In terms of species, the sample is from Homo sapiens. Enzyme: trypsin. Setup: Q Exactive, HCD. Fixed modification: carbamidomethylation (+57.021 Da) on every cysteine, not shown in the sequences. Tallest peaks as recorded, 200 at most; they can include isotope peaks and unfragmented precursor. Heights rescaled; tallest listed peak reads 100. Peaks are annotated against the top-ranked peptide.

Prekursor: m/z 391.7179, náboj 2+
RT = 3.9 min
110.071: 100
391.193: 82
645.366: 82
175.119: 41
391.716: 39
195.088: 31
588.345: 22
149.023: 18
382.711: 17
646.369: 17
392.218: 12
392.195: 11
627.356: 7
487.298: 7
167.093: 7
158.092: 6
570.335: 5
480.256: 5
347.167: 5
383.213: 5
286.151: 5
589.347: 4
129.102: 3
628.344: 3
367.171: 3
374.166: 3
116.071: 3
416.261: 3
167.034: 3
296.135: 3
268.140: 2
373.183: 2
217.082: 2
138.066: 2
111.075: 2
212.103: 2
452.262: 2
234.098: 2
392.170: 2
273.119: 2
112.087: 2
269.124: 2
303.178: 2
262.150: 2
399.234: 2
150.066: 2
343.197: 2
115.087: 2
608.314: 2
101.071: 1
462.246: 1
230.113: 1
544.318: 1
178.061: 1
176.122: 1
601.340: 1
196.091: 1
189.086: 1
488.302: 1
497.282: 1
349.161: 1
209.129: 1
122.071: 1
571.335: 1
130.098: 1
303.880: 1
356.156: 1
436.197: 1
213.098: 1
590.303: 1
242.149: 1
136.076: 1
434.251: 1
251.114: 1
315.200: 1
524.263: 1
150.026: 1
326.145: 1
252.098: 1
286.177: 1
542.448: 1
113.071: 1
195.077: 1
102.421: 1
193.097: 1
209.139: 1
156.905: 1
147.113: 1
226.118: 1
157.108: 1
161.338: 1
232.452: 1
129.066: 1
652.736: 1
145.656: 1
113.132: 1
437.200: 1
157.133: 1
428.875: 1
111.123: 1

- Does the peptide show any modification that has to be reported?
  Negative.

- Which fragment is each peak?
  175.119 -> y1 +R, 303.178 -> y2 +Q, 416.261 -> y3 +L, 487.298 -> y4 +A, 588.345 -> y5 +T, 645.366 -> y6 +G, 195.088 -> b2 +HG, 296.135 -> b3 +T, 367.171 -> b4 +A, 480.256 -> b5 +L, 608.314 -> b6 +Q, 157.108 -> y1-H2O, 158.092 -> y1-NH3, 286.151 -> y2-NH3, 399.234 -> y3-NH3, 570.335 -> y5-H2O, 627.356 -> y6-H2O, 628.344 -> y6-NH3, 349.161 -> b4-H2O, 462.246 -> b5-H2O, 590.303 -> b6-H2O, 167.093 -> a2, 268.140 -> a3, 452.262 -> a5, 382.711 -> precursor-H2O^2+, 391.716 -> precursor^2+, 212.103 -> internal-GTA-H2O, 230.113 -> internal-GTA, 242.149 -> internal-LQ, 286.177 -> internal-TAL, 343.197 -> internal-GTAL, 101.071 -> imm. Q, 110.071 -> imm. H, 112.087 -> imm. R-NH3, 111.075 -> imm. H isotope, 176.122 -> y1 isotope, 196.091 -> b2 isotope, 383.213 -> precursor-H2O^2+ isotope, 392.218 -> precursor^2+ isotope, 488.302 -> y4 isotope, 571.335 -> y5-H2O isotope, 589.347 -> y5 isotope, 646.369 -> y6 isotope

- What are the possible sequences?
  HGTALQR
Match confidence: very strong, 99%
Could also be: -

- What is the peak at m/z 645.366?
  The ion y6 gives the peak at m/z 645.366; it corresponds to the last 6 residues (GTALQR), charge 1+.